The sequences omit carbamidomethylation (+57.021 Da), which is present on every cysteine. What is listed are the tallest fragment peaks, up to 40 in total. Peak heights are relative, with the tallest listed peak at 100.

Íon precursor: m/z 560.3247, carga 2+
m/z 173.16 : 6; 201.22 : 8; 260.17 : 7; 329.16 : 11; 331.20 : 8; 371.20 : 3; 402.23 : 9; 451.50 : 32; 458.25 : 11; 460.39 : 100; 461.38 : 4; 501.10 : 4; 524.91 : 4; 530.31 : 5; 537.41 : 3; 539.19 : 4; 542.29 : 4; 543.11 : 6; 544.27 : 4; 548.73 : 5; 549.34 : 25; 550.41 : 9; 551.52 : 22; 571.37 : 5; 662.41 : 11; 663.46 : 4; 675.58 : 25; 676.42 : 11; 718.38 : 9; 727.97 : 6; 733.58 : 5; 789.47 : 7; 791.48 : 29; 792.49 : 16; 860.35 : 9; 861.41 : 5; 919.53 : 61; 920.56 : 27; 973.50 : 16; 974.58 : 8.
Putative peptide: SIQELFAAIK (prob. 99%)
Elemental formula: C52H86N12O15
Calculated mass: 1118.6336 Da
Backbone bonds with an ion: 8 of 9
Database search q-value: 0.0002
Protein: NAD(P)-binding domain-containing protein (KP509_19G005700, A0A8T2SLL4)
Residues: 259-268
Organism: Ceratopteris richardii
Residues the ladder does not order: S1-I2
Fragment annotation: {"a2": 173.16, "b2": 201.22, "y2": 260.17, "b3": 329.16, "y3": 331.20, "y4": 402.23, "y8-H2O 2+": 451.50, "b4": 458.25, "y8 2+": 460.39, "y5": 549.34, "y5 13C": 550.41, "precursor-H2O 2+": 551.52, "b5": 571.37, "y6": 662.41, "y6 13C": 663.46, "b6": 718.38, "b7": 789.47, "y7": 791.48, "y7 13C": 792.49, "b8": 860.35, "b8 13C": 861.41, "y8": 919.53, "y8 13C": 920.56, "b9": 973.50, "b9 13C": 974.58}

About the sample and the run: Origin (species): Ceratopteris richardii. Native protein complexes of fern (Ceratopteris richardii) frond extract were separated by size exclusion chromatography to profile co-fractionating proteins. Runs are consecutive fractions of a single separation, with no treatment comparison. Sample details: run type: fraction series; material: frond extract; extract: native extract, size exclusion chromatography. Enzymatic digestion was performed using trypsin. The instrument used was Orbitrap Fusion. Fragment tolerance: 0.5 m/z.